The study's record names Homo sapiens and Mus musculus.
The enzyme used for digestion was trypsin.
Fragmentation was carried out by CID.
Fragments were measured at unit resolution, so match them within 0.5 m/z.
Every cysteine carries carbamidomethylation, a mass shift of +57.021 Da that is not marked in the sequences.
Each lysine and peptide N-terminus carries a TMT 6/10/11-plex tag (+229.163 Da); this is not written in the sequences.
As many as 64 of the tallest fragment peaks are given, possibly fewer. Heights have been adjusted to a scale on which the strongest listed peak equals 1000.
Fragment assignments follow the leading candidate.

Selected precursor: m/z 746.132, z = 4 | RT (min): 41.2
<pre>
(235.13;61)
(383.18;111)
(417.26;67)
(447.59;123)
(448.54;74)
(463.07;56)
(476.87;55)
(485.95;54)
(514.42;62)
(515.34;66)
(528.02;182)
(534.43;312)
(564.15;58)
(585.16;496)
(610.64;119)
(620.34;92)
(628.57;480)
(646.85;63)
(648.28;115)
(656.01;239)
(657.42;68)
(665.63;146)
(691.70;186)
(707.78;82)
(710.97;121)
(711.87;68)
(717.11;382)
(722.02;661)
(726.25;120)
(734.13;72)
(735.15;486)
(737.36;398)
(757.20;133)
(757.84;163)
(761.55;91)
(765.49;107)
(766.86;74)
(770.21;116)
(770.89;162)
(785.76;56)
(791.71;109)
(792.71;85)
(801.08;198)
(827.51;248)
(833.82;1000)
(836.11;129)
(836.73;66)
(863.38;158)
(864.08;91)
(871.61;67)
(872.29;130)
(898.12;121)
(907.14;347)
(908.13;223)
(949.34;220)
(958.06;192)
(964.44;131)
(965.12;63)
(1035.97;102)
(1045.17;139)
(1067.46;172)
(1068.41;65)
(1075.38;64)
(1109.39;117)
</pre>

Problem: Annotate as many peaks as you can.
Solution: {"833.82": "y6", "722.02": "b11^2", "585.16": "y9^2", "735.15": "y13^2", "628.57": "b4", "717.11": "b19^3", "907.14": "y17^2", "534.43": "y8^2", "827.51": "b14-H2O^2", "656.01": "y11^2", "949.34": "b17-H2O^2", "801.08": "b13^2", "958.06": "b17^2", "691.70": "y12^2", "528.02": "b7^2", "757.84": "b12^2", "770.89": "y14^2", "665.63": "y4", "964.44": "y18^2", "872.29": "b15^2", "726.25": "y13-H2O^2", "610.64": "b4-H2O", "1109.39": "y20^2", "765.49": "b5", "657.42": "b10^2", "515.34": "b3", "836.73": "b14^2", "1075.38": "b19^2", "514.42": "y14^3", "785.76": "y21^3", "485.95": "y7^2"}

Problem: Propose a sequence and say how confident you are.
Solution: IATIHECDSGEASAAATPHPATTSK
Assignment confidence: confident
Alternatives: none close

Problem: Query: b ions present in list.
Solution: b3, b4, b5, b7, b10, b11, b12, b13, b14, b15, b17 and b19.

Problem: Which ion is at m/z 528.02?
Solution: The peak at m/z 528.02 comes from b7^2, that is, the first 7 residues (IATIHEC), charge 2+.